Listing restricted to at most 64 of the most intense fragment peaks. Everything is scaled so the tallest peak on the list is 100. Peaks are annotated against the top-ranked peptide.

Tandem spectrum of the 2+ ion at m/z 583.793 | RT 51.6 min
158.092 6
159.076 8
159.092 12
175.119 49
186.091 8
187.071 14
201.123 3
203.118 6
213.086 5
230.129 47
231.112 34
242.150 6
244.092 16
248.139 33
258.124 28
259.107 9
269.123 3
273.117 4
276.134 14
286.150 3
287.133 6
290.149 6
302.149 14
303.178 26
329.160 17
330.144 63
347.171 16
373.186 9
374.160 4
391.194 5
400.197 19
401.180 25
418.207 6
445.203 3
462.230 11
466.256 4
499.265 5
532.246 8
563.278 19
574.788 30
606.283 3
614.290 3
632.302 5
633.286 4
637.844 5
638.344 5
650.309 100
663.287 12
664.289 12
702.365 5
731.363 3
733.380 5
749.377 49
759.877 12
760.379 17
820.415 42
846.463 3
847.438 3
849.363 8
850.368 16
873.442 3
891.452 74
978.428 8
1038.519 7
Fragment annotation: y6 at 650.31 | y9 at 891.45 | b3-NH3 at 330.14 | y1 at 175.12 | y7 at 749.38 | y8 at 820.42 | a2 at 248.14 | p-H2O^2 at 574.79 | b2-H2O at 258.12 | b4-NH3 at 401.18 | y5 at 563.28 | b4-H2O at 400.20 | b3-H2O at 329.16 | b3 at 347.17 | b2 at 276.13 | y4 at 462.23 | y3-H2O at 373.19 | b2-NH3 at 259.11 | y10 at 1038.52 | internal AAV at 242.15 | b4 at 418.21 | internal FAA at 290.15 | y1-NH3 at 158.09 | y3 at 391.19 | y6-H2O at 632.30 | b5-H2O at 499.27 | y2-NH3 at 273.12 | y6-NH3 at 633.29 | y9-H2O at 873.44 | y4-NH3 at 445.20 | y7-H2O at 731.36
Candidates:
1. QFAAVSTATDR (almost certain, 99%)
Molecular formula: C49H79N15O18
Calculated mass: 1165.5728 Da
Protein's organism: Ruegeria pomeroyi
Residues whose order the peaks leave open: T9-D10
Further peaks fit a co-eluting peptide: GEGAWMNDQR, charge 2, m/z 582.25; its peaks: b2 at 187.07 | b3 at 244.09 | y2 at 303.18 | y4 at 532.25 | y5 at 663.29 | y6 at 849.36

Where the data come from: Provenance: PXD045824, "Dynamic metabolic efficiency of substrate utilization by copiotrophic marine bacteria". Species in the dataset: Alteromonas macleodii and Ruegeria pomeroyi DSS-3. Conditions of this sample: strain: DSS-3; material: cells; medium: glucose + acetate. The protease here was trypsin. The data come from Orbitrap Fusion.